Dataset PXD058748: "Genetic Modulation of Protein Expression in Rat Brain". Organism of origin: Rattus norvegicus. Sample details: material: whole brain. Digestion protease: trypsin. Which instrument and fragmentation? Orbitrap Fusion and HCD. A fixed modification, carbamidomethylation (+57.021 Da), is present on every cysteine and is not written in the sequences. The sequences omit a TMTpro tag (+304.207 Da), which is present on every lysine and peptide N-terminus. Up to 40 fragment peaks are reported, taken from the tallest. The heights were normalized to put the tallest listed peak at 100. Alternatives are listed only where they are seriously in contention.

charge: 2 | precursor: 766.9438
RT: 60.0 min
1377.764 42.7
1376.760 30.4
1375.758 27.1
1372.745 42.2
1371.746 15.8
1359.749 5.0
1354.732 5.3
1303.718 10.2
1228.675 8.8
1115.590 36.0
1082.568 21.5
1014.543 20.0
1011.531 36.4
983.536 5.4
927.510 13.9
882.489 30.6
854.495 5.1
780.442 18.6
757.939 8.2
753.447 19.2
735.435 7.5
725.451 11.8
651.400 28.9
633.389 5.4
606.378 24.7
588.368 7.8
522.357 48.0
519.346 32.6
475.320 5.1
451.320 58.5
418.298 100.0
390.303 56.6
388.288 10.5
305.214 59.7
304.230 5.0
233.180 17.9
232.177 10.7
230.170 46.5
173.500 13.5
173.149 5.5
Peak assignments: 418.298 b(1)+; 305.214 cleaved tag; 451.320 y(1)+; 390.303 a(1)+; 522.357 y(2)+; 1011.531 b(6)+; 1115.590 y(7)+; 519.346 b(2)+; 882.489 b(5)+; 651.400 y(3)+; 606.378 b(3)+; 1082.568 b(7)+; 1014.543 y(6)+; 753.447 b(4)+; 780.442 y(4)+; 927.510 y(5)+; 725.451 a(4)+; 757.939 precursor-H2O++; 588.368 b(3)-H2O+; 735.435 b(4)-H2O+; 983.536 a(6)+; 633.389 y(3)-H2O+; 854.495 a(5)+
Peptide: ITSFEEAK
Conf.: 0.99
Mods: only the fixed ones
Chemical formula: C57[13C]14H115N11[15N]4O21
Calculated mass: 1531.8743 Da
Matched intensity: 68%
Bond coverage: 7 of 7
Protein's organism: Rattus norvegicus
Measured neutral mass: 1531.873 Da
Order not fixed by the main ion series: none